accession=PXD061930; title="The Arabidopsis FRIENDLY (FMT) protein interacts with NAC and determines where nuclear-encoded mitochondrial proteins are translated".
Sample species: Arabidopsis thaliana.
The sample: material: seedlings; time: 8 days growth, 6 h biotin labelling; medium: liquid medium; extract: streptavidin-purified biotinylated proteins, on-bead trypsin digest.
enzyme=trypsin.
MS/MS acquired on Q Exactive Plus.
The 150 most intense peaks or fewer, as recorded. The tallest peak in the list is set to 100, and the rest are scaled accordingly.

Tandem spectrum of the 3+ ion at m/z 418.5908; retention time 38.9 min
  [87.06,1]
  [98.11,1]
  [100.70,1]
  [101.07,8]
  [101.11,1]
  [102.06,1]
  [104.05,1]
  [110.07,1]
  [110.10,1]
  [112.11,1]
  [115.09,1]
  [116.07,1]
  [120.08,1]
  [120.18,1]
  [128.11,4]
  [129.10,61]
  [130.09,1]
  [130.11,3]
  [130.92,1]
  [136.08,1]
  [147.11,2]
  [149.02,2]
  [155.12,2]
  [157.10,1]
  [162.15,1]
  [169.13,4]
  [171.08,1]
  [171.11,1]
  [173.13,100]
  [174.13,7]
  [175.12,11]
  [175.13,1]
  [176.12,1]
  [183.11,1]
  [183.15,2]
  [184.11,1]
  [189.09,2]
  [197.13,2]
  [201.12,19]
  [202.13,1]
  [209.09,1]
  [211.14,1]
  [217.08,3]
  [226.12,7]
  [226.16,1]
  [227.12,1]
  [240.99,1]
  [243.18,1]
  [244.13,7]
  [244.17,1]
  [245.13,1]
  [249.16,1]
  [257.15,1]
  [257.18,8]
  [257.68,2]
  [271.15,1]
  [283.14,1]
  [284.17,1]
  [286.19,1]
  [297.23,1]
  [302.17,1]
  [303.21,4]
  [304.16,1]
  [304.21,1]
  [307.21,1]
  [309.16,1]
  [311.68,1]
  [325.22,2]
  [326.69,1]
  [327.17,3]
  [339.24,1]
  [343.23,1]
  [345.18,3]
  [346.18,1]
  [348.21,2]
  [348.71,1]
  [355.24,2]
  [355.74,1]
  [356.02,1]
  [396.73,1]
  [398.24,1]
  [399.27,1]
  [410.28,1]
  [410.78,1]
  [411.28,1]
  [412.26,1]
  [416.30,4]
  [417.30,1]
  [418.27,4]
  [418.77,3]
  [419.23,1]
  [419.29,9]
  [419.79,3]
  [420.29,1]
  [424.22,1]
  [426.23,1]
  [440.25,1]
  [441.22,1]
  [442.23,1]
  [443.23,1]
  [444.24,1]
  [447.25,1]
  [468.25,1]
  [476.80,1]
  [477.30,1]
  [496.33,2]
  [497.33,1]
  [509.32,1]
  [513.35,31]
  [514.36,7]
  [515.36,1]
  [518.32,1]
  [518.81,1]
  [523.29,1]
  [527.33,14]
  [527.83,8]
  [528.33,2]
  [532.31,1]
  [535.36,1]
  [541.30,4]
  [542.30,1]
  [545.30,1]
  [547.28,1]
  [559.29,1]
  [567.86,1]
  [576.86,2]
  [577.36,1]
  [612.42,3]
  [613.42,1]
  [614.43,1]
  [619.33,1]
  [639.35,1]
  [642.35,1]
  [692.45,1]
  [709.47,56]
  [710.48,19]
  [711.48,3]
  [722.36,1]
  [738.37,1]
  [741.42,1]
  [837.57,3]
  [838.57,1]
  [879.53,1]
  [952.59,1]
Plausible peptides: {"TVTDKPVPIKR": 0.99}
Elemental formula: C56H100N16O16
Theoretical neutral mass: 1252.7503 Da
Precursor error: +0.2 ppm
Explained intensity: 71%
Backbone bonds with an ion: 10 of 10
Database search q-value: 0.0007
Termini: one end was not made by the enzyme
Order not fixed by the main ion series: none
Fragment matches:
101.11 imm K
169.13 PV-CO internal
173.13 a2
174.13 a2 iso1
175.12 y1
176.12 y1 iso1
183.11 b2-H2O
183.15 PI-CO internal
189.09 TD-CO internal
197.13 PV internal
201.12 b2
202.13 b2 iso1
211.14 PI internal
217.08 TD internal
226.16 KP internal
244.13 DK internal
245.13 DK internal iso1
257.18 y4^2
257.68 y4^2 iso1
286.19 y2-NH3
302.17 b3
303.21 y2
304.21 y2 iso1
325.22 KPV internal
327.17 TDK-H2O internal
339.24 PIK internal
345.18 TDK internal
346.18 TDK internal iso1
355.24 y6^2
355.74 y6^2 iso1
399.27 y3-NH3
410.78 y7-NH3^2
411.28 y7-NH3^2 iso1
416.30 y3
417.30 y3 iso1
440.25 DKPV internal
442.23 TDKP internal
443.23 TDKP internal iso1
444.24 VTDK internal
476.80 y8^2
477.30 y8^2 iso1
496.33 y4-NH3
497.33 y4-NH3 iso1
513.35 y4
514.36 y4 iso1
515.36 y4 iso2
518.32 y9-H2O^2
518.81 y9-NH3^2
527.33 y9^2
527.83 y9^2 iso1
528.33 y9^2 iso2
535.36 PVPIK internal
545.30 b5
567.86 y10-H2O^2
576.86 y10^2
577.36 y10^2 iso1
612.42 y5
613.42 y5 iso1
614.43 y5 iso2
642.35 b6
692.45 y6-NH3
709.47 y6
710.48 y6 iso1
711.48 y6 iso2
741.42 b7
837.57 y7
952.59 y8